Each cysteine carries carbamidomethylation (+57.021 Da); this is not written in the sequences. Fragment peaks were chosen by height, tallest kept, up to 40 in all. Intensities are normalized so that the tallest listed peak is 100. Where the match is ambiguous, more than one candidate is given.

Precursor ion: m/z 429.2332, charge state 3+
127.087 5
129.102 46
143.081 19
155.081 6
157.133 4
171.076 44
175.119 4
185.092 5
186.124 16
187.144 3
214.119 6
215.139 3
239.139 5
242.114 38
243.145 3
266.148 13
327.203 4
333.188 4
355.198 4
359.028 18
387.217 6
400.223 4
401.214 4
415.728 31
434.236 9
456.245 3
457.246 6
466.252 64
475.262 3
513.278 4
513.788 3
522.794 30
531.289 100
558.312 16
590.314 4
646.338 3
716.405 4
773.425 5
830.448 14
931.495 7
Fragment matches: y1 175.119, y3 333.188, y4 434.236, y5 531.289, y5++ 266.148, y7 716.405, y8 773.425, y8++ 387.217, y9 830.448, y9++ 415.728, y10 931.495, y10++ 466.252, y11++ 522.794, y12++ 558.312, b2 171.076, b3 242.114, b4 355.198, b5 456.245, y5-H2O 513.278, y10-H2O++ 457.246, y11-H2O++ 513.788, a2 143.081, a3 214.119, a4 327.203, internal GK 186.124, internal LT-CO 187.144, internal LT 215.139, internal GGK 243.145
Suggested sequence: [Delta:H(2)C(2)]-SGALTGGGKPTTGR [85%]
Modifications: an acetaldehyde adduct on the N-terminus | Error: -0.7 ppm | Matched intensity: 81% | Bonds covered: 10 of 13 | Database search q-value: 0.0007 | From protein: Chromosome condensation protein dpy-27 (dpy-27, P48996) | Residues the ladder does not order: S1-G2, G8-K9, T12-G13

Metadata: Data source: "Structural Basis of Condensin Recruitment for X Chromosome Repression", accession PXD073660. The origin of the sample is Caenorhabditis elegans. The sample: treatment: BS3 cross-linking; dose: 0.5 mM BS3; extract: in-gel trypsin digest of cross-linked bands. Digested with trypsin. Instrument for these spectra: Orbitrap Ascend.